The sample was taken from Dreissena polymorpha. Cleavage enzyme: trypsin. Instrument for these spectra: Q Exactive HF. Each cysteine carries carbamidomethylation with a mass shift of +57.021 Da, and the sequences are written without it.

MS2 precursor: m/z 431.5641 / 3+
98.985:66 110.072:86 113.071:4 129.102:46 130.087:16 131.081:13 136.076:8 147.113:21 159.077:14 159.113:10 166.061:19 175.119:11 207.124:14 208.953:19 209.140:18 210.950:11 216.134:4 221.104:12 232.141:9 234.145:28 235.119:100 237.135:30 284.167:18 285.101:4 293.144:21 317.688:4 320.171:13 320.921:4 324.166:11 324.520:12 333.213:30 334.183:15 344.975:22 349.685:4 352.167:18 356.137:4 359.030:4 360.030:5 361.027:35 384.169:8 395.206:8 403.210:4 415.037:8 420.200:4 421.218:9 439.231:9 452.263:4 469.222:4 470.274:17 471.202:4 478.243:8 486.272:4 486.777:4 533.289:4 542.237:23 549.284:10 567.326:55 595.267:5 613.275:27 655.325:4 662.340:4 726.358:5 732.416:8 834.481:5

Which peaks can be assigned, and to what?
- 147.11: y1
- 234.15: y2
- 333.21: y3
- 470.27: y4
- 567.33: y5
- 284.17: y5 2+
- 159.08: b2
- 395.21: b4
- 542.24: b5
- 613.28: b6
- 726.36: b7
- 129.10: y1-H2O
- 130.09: y1-NH3
- 216.13: y2-H2O
- 452.26: y4-H2O
- 834.48: y8-CH4SO
- 478.24: b5-CH4SO
- 595.27: b6-H2O
- 403.21: b8-H2O 2+
- 131.08: a2
- 324.17: SVH internal
- 356.14: HM[Oxidation]A internal
- 384.17: VHM[Oxidation] internal
- 421.22: PHVS internal
- 469.22: HM[Oxidation]AI internal
- 471.20: SVHM[Oxidation] internal
- 110.07: H immonium

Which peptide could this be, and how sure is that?
1) ASVHM[Oxidation]AIPHVSK - 0.99

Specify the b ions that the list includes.
b2, b4, b5, b6 and b7.